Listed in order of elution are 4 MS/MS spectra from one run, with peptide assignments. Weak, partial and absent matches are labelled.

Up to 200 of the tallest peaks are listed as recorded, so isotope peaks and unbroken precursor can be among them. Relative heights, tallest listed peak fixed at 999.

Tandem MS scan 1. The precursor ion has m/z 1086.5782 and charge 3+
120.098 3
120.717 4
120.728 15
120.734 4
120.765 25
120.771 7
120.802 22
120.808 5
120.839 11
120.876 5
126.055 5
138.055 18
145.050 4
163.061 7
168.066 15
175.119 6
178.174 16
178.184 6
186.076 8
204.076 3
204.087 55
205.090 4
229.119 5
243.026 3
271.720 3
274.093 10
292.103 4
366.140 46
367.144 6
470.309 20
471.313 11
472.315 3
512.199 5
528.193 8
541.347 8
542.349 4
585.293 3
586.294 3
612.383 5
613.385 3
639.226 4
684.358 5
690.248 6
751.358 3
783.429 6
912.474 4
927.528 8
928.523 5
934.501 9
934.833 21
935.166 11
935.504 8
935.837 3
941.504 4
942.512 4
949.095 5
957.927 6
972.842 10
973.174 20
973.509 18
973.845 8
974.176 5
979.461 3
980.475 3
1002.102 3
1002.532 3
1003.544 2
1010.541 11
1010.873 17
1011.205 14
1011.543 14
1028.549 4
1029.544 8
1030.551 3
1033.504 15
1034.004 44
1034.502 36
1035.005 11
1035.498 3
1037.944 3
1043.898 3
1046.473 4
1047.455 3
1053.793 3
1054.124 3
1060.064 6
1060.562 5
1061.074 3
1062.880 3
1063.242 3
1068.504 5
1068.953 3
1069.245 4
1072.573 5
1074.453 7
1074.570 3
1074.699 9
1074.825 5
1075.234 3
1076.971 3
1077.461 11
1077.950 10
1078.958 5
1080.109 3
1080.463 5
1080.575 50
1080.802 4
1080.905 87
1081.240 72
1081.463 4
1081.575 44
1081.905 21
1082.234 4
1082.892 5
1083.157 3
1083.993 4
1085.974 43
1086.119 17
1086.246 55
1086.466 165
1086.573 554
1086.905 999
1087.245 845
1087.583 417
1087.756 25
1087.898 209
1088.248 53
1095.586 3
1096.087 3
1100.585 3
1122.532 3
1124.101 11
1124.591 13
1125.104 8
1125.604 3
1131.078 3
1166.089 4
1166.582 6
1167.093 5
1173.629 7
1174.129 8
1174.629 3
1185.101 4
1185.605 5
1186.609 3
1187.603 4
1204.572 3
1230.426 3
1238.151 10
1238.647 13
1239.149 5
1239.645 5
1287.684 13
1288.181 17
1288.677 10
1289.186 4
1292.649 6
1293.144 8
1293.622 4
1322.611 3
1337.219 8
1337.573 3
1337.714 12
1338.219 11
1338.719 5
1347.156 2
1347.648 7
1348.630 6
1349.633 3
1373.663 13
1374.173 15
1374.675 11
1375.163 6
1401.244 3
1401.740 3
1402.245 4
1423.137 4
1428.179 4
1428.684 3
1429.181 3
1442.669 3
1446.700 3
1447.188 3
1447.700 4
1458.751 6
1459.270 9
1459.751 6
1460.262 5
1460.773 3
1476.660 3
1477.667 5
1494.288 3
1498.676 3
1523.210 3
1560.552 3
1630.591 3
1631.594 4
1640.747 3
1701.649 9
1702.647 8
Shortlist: {"EVIN[Deamidated]QVVEVGAPVTHKGDESGLAPTTEVKPR": "60%", "EVINQ[Deamidated]VVEVGAPVTHKGDESGLAPTTEVKPR": "25%"}
Fragment matches (first sequence): 175.119: y1 | 229.119: b2 | 585.293: b5 | 684.358: b6 | 783.429: b7 | 912.474: b8 | 927.528: y8 | 928.523: y8 iso1 | 972.842: y28 3+ | 973.174: y28 3+ iso1 | 973.509: y28 3+ iso2 | 973.845: y28 3+ iso3 | 1002.532: y19-H2O 2+ | 1010.541: y29 3+ | 1010.873: y29 3+ iso1 | 1011.205: y29 3+ iso2 | 1011.543: y29 3+ iso3 | 1060.064: y20 2+ | 1060.562: y20 2+ iso1 | 1080.575: prec-H2O 3+ | 1080.905: prec-H2O 3+ iso1 | 1081.240: prec-H2O 3+ iso2 | 1081.575: prec-H2O 3+ iso3 | 1086.573: prec 3+ | 1086.905: prec 3+ iso1 | 1087.245: prec 3+ iso2 | 1087.583: prec 3+ iso3 | 1095.586: y21 2+ | 1096.087: y21 2+ iso1 | 1124.101: y22 2+ | 1166.089: b23 2+ | 1166.582: b23 2+ iso1 | 1167.093: b23 2+ iso2 | 1173.629: y23 2+ | 1174.129: y23 2+ iso1 | 1174.629: y23 2+ iso2 | 1238.151: y24 2+ | 1238.647: y24 2+ iso1 | 1239.149: y24 2+ iso2 | 1239.645: y24 2+ iso3 | 1287.684: y25 2+ | 1288.181: y25 2+ iso1 | 1288.677: y25 2+ iso2 | 1289.186: y25 2+ iso3 | 1337.219: y26 2+ | 1337.714: y26 2+ iso1 | 1338.219: y26 2+ iso2 | 1338.719: y26 2+ iso3 | 1401.244: y27 2+ | 1401.740: y27 2+ iso1 | 1402.245: y27 2+ iso2 | 1458.751: y28 2+

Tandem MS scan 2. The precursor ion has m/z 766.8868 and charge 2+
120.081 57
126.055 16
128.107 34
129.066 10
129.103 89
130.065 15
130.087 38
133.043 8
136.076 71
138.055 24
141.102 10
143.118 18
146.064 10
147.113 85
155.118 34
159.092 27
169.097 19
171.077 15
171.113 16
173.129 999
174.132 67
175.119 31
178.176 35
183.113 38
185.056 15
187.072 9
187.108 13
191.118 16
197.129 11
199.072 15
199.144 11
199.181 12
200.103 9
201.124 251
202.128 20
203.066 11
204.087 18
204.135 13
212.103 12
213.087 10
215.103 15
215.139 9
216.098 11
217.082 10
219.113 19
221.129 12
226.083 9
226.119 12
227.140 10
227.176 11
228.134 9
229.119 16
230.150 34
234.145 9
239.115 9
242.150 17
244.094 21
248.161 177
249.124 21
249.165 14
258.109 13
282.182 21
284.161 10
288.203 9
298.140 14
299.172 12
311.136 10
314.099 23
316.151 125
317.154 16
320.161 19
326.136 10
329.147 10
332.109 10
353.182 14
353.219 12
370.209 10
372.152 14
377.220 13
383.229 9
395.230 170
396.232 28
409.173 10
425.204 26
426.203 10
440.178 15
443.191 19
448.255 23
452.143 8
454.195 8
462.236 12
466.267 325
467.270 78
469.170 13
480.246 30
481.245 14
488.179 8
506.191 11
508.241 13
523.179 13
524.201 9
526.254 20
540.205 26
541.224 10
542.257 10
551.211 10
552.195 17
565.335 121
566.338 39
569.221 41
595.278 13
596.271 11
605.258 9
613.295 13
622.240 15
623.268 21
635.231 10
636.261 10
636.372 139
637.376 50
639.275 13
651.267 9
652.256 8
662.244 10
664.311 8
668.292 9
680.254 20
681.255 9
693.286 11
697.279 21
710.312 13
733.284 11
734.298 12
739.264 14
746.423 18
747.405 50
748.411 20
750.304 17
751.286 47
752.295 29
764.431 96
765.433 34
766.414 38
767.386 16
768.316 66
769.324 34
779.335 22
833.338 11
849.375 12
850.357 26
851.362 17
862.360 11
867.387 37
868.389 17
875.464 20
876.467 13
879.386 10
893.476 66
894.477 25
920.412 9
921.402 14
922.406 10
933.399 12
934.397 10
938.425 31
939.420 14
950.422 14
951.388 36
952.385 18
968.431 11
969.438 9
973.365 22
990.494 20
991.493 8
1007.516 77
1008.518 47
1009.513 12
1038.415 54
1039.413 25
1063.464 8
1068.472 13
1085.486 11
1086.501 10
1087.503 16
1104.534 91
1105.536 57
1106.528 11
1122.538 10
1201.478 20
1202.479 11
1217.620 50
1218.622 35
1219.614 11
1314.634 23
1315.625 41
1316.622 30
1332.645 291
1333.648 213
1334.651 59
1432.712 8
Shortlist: {"TVDLD[Dehydrated]NEQAVAFTK": "90%"}
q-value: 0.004
Order taken from the database: T1-V2
Fragment matches: 120.081: imm F | 129.103: y1-H2O | 130.087: y1-NH3 | 143.118: internal AV-CO | 147.113: y1 | 171.113: internal AV | 173.129: a2 | 174.132: a2 iso1 | 183.113: b2-H2O | 187.108: internal VD-CO | 191.118: internal AF-CO | 200.103: internal QA | 201.124: b2 | 202.128: b2 iso1 | 215.103: internal VD | 216.098: internal NE-CO | 219.113: internal AF | 221.129: internal FT-CO | 226.083: internal NE-H2O | 229.119: internal DL | 230.150: y2-H2O | 242.150: internal AVA | 244.094: internal NE | 248.161: y2 | 249.124: internal FT | 249.165: y2 iso1 | 258.109: internal EQ | 298.140: b3-H2O | 299.172: internal QAV | 311.136: internal EQA-H2O | 316.151: b3 | 317.154: b3 iso1 | 320.161: internal AFT | 326.136: internal DLD[Dehydrated] | 329.147: internal EQA | 370.209: internal QAVA | 372.152: internal NEQ | 377.220: y3-H2O | 395.230: y3 | 396.232: y3 iso1 | 425.204: internal VDLD[Dehydrated] | 440.178: internal DLD[Dehydrated]N | 443.191: internal NEQA | 448.255: y4-H2O | 454.195: internal LD[Dehydrated]NE | 466.267: y4 | 467.270: y4 iso1 | 469.170: internal D[Dehydrated]NEQ | 508.241: b5-H2O | 526.254: b5 | 565.335: y5 | 566.338: y5 iso1 | 623.268: b6-NH3 | 636.372: y6 | 637.376: y6 iso1 | 746.423: y7-H2O | 747.405: y7-NH3 | 748.411: y7-NH3 iso1 | 764.431: y7 | 765.433: y7 iso1 | 875.464: y8-H2O | 876.467: y8-H2O iso1 | 879.386: b8-H2O | 893.476: y8 | 894.477: y8 iso1 | 950.422: b9-H2O | 968.431: b9 | 969.438: b9 iso1 | 990.494: y9-NH3 | 991.493: y9-NH3 iso1 | 1007.516: y9 | 1008.518: y9 iso1 | 1009.513: y9 iso2 | 1087.503: y10-NH3 | 1104.534: y10 | 1105.536: y10 iso1 | 1217.620: y11 | 1218.622: y11 iso1 | 1314.634: y12-H2O | 1315.625: y12-NH3 | 1316.622: y12-NH3 iso1 | 1332.645: y12 | 1333.648: y12 iso1 | 1334.651: y12 iso2

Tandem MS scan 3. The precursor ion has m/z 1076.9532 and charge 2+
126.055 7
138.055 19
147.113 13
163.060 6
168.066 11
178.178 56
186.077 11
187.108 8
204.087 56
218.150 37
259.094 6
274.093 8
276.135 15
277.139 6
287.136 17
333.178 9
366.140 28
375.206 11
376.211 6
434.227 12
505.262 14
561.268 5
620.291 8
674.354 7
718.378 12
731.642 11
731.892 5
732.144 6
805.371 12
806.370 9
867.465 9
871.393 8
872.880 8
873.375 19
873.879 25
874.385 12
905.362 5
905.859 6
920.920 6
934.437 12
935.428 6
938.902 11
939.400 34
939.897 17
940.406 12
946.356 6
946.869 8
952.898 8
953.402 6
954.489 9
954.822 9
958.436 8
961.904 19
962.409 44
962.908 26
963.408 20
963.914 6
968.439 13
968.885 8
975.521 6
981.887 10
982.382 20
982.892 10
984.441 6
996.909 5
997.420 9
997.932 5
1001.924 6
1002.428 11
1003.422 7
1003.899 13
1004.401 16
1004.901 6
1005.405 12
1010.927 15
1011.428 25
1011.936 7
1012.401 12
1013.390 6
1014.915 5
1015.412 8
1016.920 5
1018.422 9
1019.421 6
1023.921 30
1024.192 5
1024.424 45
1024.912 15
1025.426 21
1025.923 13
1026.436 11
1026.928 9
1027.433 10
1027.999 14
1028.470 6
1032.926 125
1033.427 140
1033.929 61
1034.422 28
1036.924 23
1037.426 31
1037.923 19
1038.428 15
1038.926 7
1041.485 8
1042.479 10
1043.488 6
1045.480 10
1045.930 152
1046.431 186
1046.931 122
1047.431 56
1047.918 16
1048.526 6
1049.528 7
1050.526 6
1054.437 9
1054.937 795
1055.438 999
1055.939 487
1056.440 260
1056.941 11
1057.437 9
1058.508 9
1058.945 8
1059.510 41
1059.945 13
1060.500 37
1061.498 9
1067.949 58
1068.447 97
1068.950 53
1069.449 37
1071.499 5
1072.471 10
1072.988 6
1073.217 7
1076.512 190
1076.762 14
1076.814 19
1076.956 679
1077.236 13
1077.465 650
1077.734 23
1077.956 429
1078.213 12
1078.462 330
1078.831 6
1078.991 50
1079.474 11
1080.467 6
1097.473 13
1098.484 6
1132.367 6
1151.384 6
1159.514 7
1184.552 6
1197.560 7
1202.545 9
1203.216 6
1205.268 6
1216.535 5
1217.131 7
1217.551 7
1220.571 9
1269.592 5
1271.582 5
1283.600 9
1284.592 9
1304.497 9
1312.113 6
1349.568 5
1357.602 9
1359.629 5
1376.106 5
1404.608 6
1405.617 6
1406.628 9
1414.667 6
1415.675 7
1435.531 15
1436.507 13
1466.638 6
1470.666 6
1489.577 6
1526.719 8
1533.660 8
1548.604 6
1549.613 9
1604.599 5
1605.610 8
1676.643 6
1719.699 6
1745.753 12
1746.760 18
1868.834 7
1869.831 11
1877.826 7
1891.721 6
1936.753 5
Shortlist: {"TEIFNIGLDEYANDATDAK, carrying an iron(III) ion in place of three protons (+52.911 Da) at an undetermined site": "40%"}
Fragment matches: 147.113: y1 | 218.150: y2 | 333.178: y3 | 434.227: y4 | 505.262: y5 | 620.291: y6 | 718.378: b6 | 805.371: y8 | 806.370: y8 iso1 | 905.362: y16 2+ | 905.859: y16 2+ iso1 | 952.898: y17-H2O 2+ | 953.402: y17-H2O 2+ iso1 | 961.904: y17 2+ | 968.439: y9 | 1067.949: prec-H2O 2+ | 1068.447: prec-NH3 2+ | 1068.950: prec-NH3 2+ iso1 | 1069.449: prec-NH3 2+ iso2 | 1076.956: prec 2+ | 1077.465: prec 2+ iso1 | 1097.473: y10 | 1098.484: y10 iso1 | 1435.531: y13 | 1548.604: y14 | 1549.613: y14 iso1

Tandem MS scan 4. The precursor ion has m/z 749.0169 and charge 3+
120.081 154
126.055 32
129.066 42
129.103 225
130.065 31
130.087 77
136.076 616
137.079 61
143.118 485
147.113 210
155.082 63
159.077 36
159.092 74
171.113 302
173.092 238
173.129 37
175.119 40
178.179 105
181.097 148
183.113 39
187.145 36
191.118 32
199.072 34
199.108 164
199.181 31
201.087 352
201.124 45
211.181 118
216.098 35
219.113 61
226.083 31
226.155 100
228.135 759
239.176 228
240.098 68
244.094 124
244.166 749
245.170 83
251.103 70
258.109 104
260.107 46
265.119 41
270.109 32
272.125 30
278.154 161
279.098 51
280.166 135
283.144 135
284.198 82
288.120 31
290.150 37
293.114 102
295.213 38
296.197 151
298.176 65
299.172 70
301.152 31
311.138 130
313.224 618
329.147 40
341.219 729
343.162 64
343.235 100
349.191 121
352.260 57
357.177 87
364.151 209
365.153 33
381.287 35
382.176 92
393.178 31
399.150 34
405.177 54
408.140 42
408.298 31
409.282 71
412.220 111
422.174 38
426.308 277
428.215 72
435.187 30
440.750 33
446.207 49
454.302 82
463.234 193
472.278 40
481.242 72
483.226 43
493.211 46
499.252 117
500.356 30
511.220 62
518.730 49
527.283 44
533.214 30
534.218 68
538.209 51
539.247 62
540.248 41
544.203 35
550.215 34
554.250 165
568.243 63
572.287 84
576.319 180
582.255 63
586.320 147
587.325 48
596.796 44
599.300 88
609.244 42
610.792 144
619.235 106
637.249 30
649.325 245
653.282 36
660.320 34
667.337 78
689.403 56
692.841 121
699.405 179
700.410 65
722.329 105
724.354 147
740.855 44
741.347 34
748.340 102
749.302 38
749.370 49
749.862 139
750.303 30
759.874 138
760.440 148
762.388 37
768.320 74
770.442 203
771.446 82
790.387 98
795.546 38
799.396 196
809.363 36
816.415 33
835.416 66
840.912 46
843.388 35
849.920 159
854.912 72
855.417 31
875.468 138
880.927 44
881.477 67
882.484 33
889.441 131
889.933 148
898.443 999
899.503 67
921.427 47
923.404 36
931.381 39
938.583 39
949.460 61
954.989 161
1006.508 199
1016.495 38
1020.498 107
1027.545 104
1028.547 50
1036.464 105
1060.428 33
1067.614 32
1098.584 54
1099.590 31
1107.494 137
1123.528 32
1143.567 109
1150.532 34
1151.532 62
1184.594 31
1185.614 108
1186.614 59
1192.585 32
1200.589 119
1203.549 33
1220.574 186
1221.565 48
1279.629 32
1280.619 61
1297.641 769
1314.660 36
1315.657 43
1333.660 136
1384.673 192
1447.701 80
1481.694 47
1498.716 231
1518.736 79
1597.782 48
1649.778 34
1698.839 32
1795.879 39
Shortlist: {"AEYFAADYESAEQALNEVPK": "99%"}
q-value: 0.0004
Order taken from the database: A1-E2, A6-D7, E12-Q13
Fragment matches: 120.081: imm F | 129.103: y1-H2O | 130.087: y1-NH3 | 136.076: imm Y | 137.079: imm Y iso1 | 147.113: y1 | 173.092: a2 | 201.087: b2 | 226.155: y2-H2O | 244.166: y2 | 245.170: y2 iso1 | 258.109: internal AAD | 270.109: internal ESA-H2O | 288.120: internal ESA | 290.150: internal FAA | 299.172: internal ALN | 329.147: internal AEQ | 343.162: internal NEV | 343.235: y3 | 357.177: internal LNE | 364.151: b3 | 365.153: b3 iso1 | 382.176: internal YFA | 405.177: internal FAAD | 408.140: internal DYE | 428.215: internal ALNE | 440.750: y8-H2O 2+ | 472.278: y4 | 483.226: a4 | 493.211: b4-H2O | 511.220: b4 | 582.255: b5 | 586.320: y5 | 587.325: y5 iso1 | 699.405: y6 | 700.410: y6 iso1 | 768.320: b7 | 770.442: y7 | 771.446: y7 iso1 | 881.477: y8-NH3 | 882.484: y8-NH3 iso1 | 931.381: b8 | 1027.545: y9 | 1028.547: y9 iso1 | 1060.428: b9 | 1098.584: y10 | 1099.590: y10 iso1 | 1185.614: y11 | 1186.614: y11 iso1 | 1297.641: y12-NH3 | 1314.660: y12 | 1315.657: y12 iso1

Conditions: Cleavage enzyme: trypsin. Acquisition details: instrument Orbitrap Fusion Lumos, fragmentation HCD.